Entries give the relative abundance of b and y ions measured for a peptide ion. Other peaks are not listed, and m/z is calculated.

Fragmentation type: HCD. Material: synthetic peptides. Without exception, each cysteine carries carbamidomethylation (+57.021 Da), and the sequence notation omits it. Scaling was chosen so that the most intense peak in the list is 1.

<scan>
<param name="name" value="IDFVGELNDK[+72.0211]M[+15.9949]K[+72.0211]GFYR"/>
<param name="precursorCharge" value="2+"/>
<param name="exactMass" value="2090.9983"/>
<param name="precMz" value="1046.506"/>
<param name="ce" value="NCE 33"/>
<peak_list>
<ion mz="175.119" intensity="1.00" assignment="y1"/>
<ion mz="229.118" intensity="0.54" assignment="b2"/>
<ion mz="338.182" intensity="0.24" assignment="y2"/>
<ion mz="376.187" intensity="0.55" assignment="b3"/>
<ion mz="532.277" intensity="0.18" assignment="b5"/>
<ion mz="542.272" intensity="0.33" assignment="y4"/>
<ion mz="742.388" intensity="0.17" assignment="y5"/>
<ion mz="1089.540" intensity="0.12" assignment="y7"/>
<ion mz="1318.610" intensity="0.29" assignment="y9"/>
<ion mz="1431.694" intensity="0.12" assignment="y10"/>
<ion mz="1617.758" intensity="0.26" assignment="y12"/>
</peak_list>
</scan>

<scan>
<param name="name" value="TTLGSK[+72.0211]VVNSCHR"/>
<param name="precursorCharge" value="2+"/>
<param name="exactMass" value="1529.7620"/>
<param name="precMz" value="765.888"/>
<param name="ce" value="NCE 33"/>
<peak_list>
<ion mz="175.119" intensity="1.00" assignment="y1"/>
<ion mz="203.103" intensity="0.56" assignment="b2"/>
<ion mz="312.178" intensity="0.43" assignment="y2"/>
<ion mz="373.208" intensity="0.12" assignment="b4"/>
</peak_list>
</scan>

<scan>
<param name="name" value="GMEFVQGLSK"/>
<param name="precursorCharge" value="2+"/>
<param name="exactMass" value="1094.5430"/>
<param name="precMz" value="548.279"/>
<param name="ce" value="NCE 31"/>
<peak_list>
<ion mz="147.113" intensity="0.15" assignment="y1"/>
<ion mz="189.069" intensity="1.00" assignment="b2"/>
<ion mz="234.145" intensity="0.40" assignment="y2"/>
<ion mz="316.192" intensity="0.05" assignment="y6^2"/>
<ion mz="318.112" intensity="0.38" assignment="b3"/>
<ion mz="347.229" intensity="0.11" assignment="y3"/>
<ion mz="389.727" intensity="0.01" assignment="y7^2"/>
<ion mz="404.250" intensity="0.54" assignment="y4"/>
<ion mz="465.180" intensity="0.06" assignment="b4"/>
<ion mz="519.768" intensity="0.01" assignment="y9^2"/>
<ion mz="532.309" intensity="0.61" assignment="y5"/>
<ion mz="564.249" intensity="0.01" assignment="b5"/>
<ion mz="631.377" intensity="0.57" assignment="y6"/>
<ion mz="778.446" intensity="0.80" assignment="y7"/>
<ion mz="862.413" intensity="0.01" assignment="b8"/>
<ion mz="907.488" intensity="0.70" assignment="y8"/>
<ion mz="949.445" intensity="0.01" assignment="b9"/>
</peak_list>
</scan>

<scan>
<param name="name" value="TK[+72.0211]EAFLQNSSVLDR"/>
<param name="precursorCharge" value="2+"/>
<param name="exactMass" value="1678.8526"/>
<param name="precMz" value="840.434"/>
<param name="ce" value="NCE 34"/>
<peak_list>
<ion mz="175.119" intensity="1.00" assignment="y1"/>
<ion mz="290.146" intensity="0.14" assignment="y2"/>
<ion mz="302.171" intensity="0.81" assignment="b2"/>
<ion mz="431.214" intensity="0.32" assignment="b3"/>
<ion mz="502.251" intensity="0.18" assignment="b4"/>
<ion mz="589.330" intensity="0.09" assignment="y5"/>
<ion mz="639.322" intensity="0.19" assignment="b11^2"/>
<ion mz="762.403" intensity="0.24" assignment="b6"/>
<ion mz="790.405" intensity="0.40" assignment="y7"/>
<ion mz="918.464" intensity="0.54" assignment="y8"/>
<ion mz="1031.548" intensity="0.48" assignment="y9"/>
<ion mz="1178.616" intensity="0.48" assignment="y10"/>
<ion mz="1249.654" intensity="0.29" assignment="y11"/>
<ion mz="1378.696" intensity="0.56" assignment="y12"/>
</peak_list>
</scan>